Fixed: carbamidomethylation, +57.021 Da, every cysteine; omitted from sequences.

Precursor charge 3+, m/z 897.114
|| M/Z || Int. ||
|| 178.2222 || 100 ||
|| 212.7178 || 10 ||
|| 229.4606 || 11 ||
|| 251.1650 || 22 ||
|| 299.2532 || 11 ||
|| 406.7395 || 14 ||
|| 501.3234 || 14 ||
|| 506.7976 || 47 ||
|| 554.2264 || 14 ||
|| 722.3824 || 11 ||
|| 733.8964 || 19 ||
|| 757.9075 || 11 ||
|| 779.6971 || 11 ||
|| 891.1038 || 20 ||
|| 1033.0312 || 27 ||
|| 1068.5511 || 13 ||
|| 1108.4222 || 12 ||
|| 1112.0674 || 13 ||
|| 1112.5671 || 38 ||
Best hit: ASNGHSAGQNAIDELPDISPVDGIRR
Est. probability: 0.90
Mods: none
Formula: C111H181N37O41
Monoisotopic mass: 2688.3216 Da
Explained intensity: 49%
Backbone bonds with an ion: 7 of 25
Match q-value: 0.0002
Measured neutral mass: 2688.320 Da
Residues the ladder does not order: A1-H5, G8-D13, E14-D17, I18-S19, P20-D22, G23-R26
Assignments:
* 501.3234 = y4
* 251.1650 = y4(2+)
* 406.7395 = y7(2+) +PVD
* 506.7976 = y9(2+) +IS
* 733.8964 = y13(2+)
* 1033.0312 = y19(2+)
* 1068.5511 = y20(2+) +A
* 1112.0674 = y21(2+) +S
* 554.2264 = b6
* 891.1038 = precursor-H2O(3+)

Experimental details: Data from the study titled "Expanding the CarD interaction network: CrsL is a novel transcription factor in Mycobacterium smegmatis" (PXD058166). Sample origin: Mycolicibacterium smegmatis. Conditions of this sample: material: cells; genotype: wild type (untagged); time: stationary phase (24 h); medium: Middlebrook 7H9 with 0.2% glycerol and 0.05% Tween 80; extract: anti-FLAG immunoprecipitation eluate. The protein sample was treated with trypsin for digestion. Instrument and fragmentation method: Orbitrap Fusion Lumos, HCD.